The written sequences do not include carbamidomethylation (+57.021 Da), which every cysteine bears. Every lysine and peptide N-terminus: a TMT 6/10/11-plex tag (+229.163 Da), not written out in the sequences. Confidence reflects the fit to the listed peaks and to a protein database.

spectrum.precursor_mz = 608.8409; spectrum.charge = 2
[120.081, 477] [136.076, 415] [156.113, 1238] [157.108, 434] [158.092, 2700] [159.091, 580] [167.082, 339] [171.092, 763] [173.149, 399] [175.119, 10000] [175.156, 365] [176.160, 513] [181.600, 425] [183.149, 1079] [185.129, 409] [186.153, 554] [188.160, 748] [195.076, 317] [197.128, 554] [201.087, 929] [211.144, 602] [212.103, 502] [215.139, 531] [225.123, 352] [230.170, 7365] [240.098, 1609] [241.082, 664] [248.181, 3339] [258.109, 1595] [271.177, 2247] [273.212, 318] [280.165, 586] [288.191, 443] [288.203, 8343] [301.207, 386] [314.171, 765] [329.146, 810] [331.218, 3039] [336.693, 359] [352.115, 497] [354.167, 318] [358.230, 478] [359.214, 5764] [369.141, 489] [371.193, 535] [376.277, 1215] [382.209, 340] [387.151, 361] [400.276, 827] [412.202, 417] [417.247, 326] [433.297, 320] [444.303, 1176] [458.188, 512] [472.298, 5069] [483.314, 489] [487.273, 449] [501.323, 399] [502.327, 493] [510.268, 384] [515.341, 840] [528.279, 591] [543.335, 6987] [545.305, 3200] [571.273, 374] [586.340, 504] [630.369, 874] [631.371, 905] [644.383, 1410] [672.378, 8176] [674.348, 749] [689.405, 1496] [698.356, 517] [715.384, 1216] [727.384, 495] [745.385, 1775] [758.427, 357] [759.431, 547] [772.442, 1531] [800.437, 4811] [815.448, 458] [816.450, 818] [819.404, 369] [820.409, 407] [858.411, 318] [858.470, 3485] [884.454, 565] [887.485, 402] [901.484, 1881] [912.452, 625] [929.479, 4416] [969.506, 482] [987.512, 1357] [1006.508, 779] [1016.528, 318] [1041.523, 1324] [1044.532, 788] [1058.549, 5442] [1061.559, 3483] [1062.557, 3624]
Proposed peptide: ELAEQELR (0.99)
Formula: C49[13C]4H90N13[15N]O18 | Theoretical neutral mass: 1215.6662 Da | Precursor error: +0.9 ppm | Bonds covered: 7 of 7 | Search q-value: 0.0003 | Protein match: Ankyrin repeat domain 13a (Ankrd13a, A0A8I5ZL63) | Species: Rattus norvegicus | Neutral mass: 1215.667 Da
Fragment annotation: 157.108 -> y1-H2O, 158.092 -> y1-NH3, 175.119 -> y1, 185.129 -> internal-LA, 201.087 -> internal-AE, 230.170 -> whole tag, 240.098 -> internal-EQ-H2O, 258.109 -> internal-EQ, 271.177 -> y2-NH3, 288.203 -> y2, 314.171 -> internal-LAE, 329.146 -> internal-AEQ, 331.218 -> a1, 359.214 -> b1, 369.141 -> internal-EQE-H2O, 371.193 -> internal-QEL, 387.151 -> internal-EQE, 417.247 -> y3, 444.303 -> a2, 458.188 -> internal-AEQE, 472.298 -> b2, 515.341 -> a3, 528.279 -> y4-NH3, 543.335 -> b3, 545.305 -> y4, 644.383 -> a4, 672.378 -> b4, 674.348 -> y5, 745.385 -> y6, 772.442 -> a5, 800.437 -> b5, 858.470 -> y7, 901.484 -> a6, 912.452 -> b6-NH3, 929.479 -> b6

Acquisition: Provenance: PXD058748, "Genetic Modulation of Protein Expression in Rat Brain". Sampled organism(s): Rattus norvegicus. Experimental condition: material: whole brain. Protease for the digest: trypsin. The instrument was Orbitrap Fusion, and the fragmentation method was HCD.